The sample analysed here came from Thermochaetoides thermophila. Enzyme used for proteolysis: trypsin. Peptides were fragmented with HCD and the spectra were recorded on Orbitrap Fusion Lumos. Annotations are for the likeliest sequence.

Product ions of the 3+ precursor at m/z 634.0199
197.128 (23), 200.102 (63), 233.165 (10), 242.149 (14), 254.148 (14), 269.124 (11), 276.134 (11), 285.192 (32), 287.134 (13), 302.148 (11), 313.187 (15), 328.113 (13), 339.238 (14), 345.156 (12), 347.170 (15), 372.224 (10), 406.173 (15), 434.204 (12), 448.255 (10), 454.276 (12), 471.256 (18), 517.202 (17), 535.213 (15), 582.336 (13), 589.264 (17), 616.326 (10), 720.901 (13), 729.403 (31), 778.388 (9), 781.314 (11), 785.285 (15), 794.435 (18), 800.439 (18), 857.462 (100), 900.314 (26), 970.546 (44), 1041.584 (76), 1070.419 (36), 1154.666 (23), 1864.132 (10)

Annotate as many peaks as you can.
454.28  y4
582.34  y6
729.40  y7
800.44  y8
857.46  y9
970.55  y10
1041.58  y11
1154.67  y12
720.90  y16²⁺
794.44  y17²⁺
200.10  b3
313.19  b4
285.19  a4
242.15  internal GAL
276.13  internal FGA
287.13  internal GASA
347.17  internal AFGA

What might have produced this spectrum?
1. AGALFGASAIALGAFGAHGLK - 99%